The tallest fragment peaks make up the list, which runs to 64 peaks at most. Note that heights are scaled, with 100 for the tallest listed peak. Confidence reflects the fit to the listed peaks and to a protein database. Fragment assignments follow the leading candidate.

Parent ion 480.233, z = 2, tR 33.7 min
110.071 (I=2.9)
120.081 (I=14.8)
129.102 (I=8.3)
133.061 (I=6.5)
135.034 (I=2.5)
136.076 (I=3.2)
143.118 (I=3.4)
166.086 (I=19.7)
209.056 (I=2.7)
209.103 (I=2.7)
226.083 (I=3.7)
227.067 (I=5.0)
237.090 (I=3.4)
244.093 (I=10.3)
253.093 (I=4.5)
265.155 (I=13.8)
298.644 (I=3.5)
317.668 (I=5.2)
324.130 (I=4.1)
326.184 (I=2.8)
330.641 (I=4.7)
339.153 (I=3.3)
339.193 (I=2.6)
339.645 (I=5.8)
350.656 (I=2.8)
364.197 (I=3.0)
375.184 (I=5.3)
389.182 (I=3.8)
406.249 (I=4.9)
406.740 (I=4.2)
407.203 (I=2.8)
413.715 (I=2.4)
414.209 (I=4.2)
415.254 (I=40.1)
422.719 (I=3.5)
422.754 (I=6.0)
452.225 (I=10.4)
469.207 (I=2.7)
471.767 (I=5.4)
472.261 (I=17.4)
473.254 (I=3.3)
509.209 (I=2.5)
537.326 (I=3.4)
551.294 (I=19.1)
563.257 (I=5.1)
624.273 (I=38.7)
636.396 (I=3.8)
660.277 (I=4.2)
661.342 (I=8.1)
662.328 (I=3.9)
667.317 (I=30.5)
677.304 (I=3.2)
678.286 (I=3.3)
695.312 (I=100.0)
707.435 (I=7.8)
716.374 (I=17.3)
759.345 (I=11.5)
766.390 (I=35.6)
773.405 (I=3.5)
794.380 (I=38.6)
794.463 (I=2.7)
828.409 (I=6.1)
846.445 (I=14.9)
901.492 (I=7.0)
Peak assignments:
H immonium 110.071
F immonium 120.081
y1 166.086
int. HA 209.103
b2-H2O 226.083
b2-NH3 227.067
b2 244.093
int. DH 253.093
y2 265.155
int. DHA 324.130
b6-H2O++ 339.153
b6-NH3++ 339.645
b7-NH3++ 389.182
y7-H2O++ 413.715
y7-NH3++ 414.209
y7++ 422.719
int. KDHA 452.225
b4-H2O 469.207
y4 473.254
b5 624.273
a6 667.317
b6-H2O 677.304
b6-NH3 678.286
b6 695.312
y6 716.374
a7 766.390
b7 794.380
Assignment: DQKDHAVF (confident)
Theoretical neutral mass: 958.4508 Da
Cleavages seen: 6 of 7
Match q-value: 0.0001
Protein match: DnaJ homolog subfamily A member 1 (DNAJA1, P31689)
Location: 244-251
Organism: Homo sapiens
Stretches of unproven order: K3-D4

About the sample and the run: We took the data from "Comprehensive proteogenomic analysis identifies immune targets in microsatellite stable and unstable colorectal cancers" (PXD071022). The sample derives from Homo sapiens. The sample: material: primary tumor tissue (colon); clinical group: colorectal adenocarcinoma; extract: HLA class I peptides (W6/32 immunoprecipitation). No protease was used to prepare these peptides. For these measurements the instrument was Orbitrap Ascend.